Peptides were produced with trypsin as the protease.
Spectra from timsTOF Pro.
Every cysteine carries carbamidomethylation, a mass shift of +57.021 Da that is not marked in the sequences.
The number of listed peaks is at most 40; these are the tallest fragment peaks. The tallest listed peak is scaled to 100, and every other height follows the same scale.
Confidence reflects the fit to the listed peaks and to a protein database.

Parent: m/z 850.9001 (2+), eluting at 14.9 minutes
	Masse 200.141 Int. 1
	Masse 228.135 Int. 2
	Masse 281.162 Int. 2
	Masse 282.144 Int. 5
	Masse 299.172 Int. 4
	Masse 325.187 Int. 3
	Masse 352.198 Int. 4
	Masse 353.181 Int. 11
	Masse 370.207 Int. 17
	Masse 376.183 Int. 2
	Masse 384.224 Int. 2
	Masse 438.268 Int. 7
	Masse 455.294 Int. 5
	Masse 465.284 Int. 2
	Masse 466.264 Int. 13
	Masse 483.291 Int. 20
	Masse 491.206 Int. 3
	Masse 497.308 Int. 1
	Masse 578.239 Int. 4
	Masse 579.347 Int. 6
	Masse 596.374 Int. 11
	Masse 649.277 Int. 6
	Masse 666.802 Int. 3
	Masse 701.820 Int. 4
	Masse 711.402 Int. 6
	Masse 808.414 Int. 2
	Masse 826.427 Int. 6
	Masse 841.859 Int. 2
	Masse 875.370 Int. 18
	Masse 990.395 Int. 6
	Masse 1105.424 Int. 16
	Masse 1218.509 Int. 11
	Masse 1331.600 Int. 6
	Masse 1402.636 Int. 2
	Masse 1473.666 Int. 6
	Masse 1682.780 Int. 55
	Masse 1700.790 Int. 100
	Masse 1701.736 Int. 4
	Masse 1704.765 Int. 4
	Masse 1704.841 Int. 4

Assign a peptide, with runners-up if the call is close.
QVAAILDDPEASDNDK (prob. 99%)

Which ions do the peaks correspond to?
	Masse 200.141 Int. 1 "a2"
	Masse 228.135 Int. 2 "b2"
	Masse 281.162 Int. 2 "b3-H2O"
	Masse 282.144 Int. 5 "b3-NH3"
	Masse 299.172 Int. 4 "b3"
	Masse 325.187 Int. 3 "?"
	Masse 352.198 Int. 4 "b4-H2O"
	Masse 353.181 Int. 11 "b4-NH3"
	Masse 370.207 Int. 17 "b4"
	Masse 376.183 Int. 2 "y3"
	Masse 384.224 Int. 2 "?"
	Masse 438.268 Int. 7 "?"
	Masse 455.294 Int. 5 "a5"
	Masse 465.284 Int. 2 "b5-H2O"
	Masse 466.264 Int. 13 "b5-NH3"
	Masse 483.291 Int. 20 "b5"
	Masse 491.206 Int. 3 "y4"
	Masse 497.308 Int. 1 "?"
	Masse 578.239 Int. 4 "y5"
	Masse 579.347 Int. 6 "b6-NH3"
	Masse 596.374 Int. 11 "b6"
	Masse 649.277 Int. 6 "y6"
	Masse 666.802 Int. 3 "?"
	Masse 701.820 Int. 4 "y13²⁺"
	Masse 711.402 Int. 6 "b7"
	Masse 808.414 Int. 2 "b8-H2O"
	Masse 826.427 Int. 6 "b8"
	Masse 841.859 Int. 2 "?"
	Masse 875.370 Int. 18 "y8"
	Masse 990.395 Int. 6 "y9"
	Masse 1105.424 Int. 16 "y10"
	Masse 1218.509 Int. 11 "y11"
	Masse 1331.600 Int. 6 "y12"
	Masse 1402.636 Int. 2 "y13"
	Masse 1473.666 Int. 6 "y14"
	Masse 1682.780 Int. 55 "?"
	Masse 1700.790 Int. 100 "parent"
	Masse 1701.736 Int. 4 "?"
	Masse 1704.765 Int. 4 "?"
	Masse 1704.841 Int. 4 "?"

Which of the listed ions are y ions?
y3, y4, y5, y6, y8, y9, y10, y11, y12, y13 and y14.

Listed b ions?
b2, b3, b4, b5, b6, b7 and b8.

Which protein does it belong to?
Fumarate hydratase class I (Amuc_2144, B2UPS4), residues 69 to 84.